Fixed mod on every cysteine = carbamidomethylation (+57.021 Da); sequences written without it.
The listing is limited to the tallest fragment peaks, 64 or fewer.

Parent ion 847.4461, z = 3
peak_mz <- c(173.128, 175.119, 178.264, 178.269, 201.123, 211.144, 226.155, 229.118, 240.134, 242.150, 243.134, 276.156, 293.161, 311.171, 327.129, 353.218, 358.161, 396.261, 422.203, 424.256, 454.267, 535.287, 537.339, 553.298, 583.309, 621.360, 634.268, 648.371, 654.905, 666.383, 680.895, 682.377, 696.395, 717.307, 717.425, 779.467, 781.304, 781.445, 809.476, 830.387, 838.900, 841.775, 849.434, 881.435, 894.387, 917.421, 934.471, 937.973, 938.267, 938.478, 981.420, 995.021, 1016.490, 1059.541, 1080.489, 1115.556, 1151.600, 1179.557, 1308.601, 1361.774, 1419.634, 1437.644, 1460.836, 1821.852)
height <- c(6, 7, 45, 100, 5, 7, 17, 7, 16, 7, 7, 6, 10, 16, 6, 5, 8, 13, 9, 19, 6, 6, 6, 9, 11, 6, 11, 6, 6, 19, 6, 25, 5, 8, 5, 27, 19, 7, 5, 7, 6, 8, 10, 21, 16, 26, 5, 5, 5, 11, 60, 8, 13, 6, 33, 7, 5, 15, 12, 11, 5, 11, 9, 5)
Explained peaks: {"173.128": "int(SL-CO)", "201.123": "int(SL)", "211.144": "int(LP)", "226.155": "int(PK)", "229.118": "int(VE)", "240.134": "b2", "243.134": "int(LE)", "276.156": "y2", "293.161": "b3-H2O", "311.171": "b3", "358.161": "int(VEE)", "396.261": "a4", "424.256": "b4", "454.267": "int(PKVE)", "535.287": "b5-H2O", "553.298": "b5", "583.309": "int(PKVEE)", "634.268": "y5", "648.371": "b6-H2O", "666.383": "b6", "682.377": "int(PKVEEV)", "717.307": "y6-CH4SO", "779.467": "b7", "781.304": "y6", "830.387": "y7-CH4SO", "841.775": "parent-NH3+++", "849.434": "y15-CH4SO++", "881.435": "y15++", "894.387": "y7", "917.421": "y8-CH4SO", "937.973": "y16++", "938.478": "y16++ isotope", "981.420": "y8", "1016.490": "y9-CH4SO", "1080.489": "y9", "1115.556": "y10-CH4SO", "1179.557": "y10", "1308.601": "y11", "1361.774": "b12", "1419.634": "y12-H2O", "1437.644": "y12", "1460.836": "b13"}
Likeliest peptide: (pyro)-QKALELLPKVEEVVSLM(ox)NEDEK
Match confidence: near certain, 99%
Formula: C111H186N26O39S
Matched intensity: 68%
Protein match: Inhibitor of nuclear factor kappa-B kinase subunit beta (IKBKB, O14920)
Residues: 620-641
Species: Homo sapiens
Observed mass: 2539.316 Da

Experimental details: Derived from Homo sapiens. Sample details: material: recombinant IKKbeta with IkBalpha peptide. Proteins were digested with trypsin. The mass spectrometer used for acquisition was Orbitrap Fusion Lumos.